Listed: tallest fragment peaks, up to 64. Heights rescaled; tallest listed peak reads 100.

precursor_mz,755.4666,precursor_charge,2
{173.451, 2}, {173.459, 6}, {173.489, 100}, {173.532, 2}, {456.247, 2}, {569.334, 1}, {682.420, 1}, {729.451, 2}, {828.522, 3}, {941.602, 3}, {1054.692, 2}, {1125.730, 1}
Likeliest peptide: IAAEALLVLQELVK, probable
Mass error: +0.6 ppm
Backbone bonds with an ion: 5 of 13
Precursor neutral mass: 1508.919 Da
Order not shown by the fragments: I1-E4, L9-K14
Ions assigned:
456.247,b5
569.334,b6
682.420,b7
729.451,y6
828.522,y7
941.602,y8
1054.692,y9
1125.730,y10

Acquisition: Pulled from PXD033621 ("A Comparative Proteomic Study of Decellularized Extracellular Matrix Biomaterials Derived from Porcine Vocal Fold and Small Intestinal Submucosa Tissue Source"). Sample species: Sus scrofa. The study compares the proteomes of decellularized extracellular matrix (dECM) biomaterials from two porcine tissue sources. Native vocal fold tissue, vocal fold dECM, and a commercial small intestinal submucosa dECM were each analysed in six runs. Digestion was done with trypsin. Measured on Orbitrap Fusion.